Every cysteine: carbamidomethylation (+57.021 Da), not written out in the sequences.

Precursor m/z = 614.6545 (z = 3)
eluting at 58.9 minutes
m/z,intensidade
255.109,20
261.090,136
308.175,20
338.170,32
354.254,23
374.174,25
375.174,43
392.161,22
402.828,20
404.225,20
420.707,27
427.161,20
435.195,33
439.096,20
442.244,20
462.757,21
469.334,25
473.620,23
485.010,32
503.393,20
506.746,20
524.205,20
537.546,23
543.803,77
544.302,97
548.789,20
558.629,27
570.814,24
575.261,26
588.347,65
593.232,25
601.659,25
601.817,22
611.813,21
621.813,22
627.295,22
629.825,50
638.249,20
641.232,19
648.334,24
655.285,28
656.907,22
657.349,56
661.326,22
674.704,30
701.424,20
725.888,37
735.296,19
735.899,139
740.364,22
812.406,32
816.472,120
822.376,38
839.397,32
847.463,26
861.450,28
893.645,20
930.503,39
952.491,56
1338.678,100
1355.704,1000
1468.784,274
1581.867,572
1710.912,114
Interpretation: MELLPGDRDNLAIQTR (0.99)
Modifications: none
Monoisotopic mass: 1840.9465 Da
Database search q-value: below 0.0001
Observed mass: 1840.942 Da
Peak annotations: 404.23 is y3, 588.35 is y5, 701.42 is y6, 930.50 is y8, 543.80 is y9^2+, 629.83 is y11^2+, 1355.70 is y12, 1468.78 is y13, 1581.87 is y14, 1710.91 is y15, 261.09 is b2, 374.17 is b3, 1338.68 is y12-17, 725.89 is y13-18^2+, 544.30 is y9^2+ 13C

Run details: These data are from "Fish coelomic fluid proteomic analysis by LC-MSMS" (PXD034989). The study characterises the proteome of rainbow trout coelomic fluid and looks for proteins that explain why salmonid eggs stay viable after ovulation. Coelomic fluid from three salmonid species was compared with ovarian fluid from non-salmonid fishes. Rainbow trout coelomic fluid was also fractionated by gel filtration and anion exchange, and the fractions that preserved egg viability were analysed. Proteins were cut into peptides with trypsin. For these measurements the instrument was timsTOF Pro.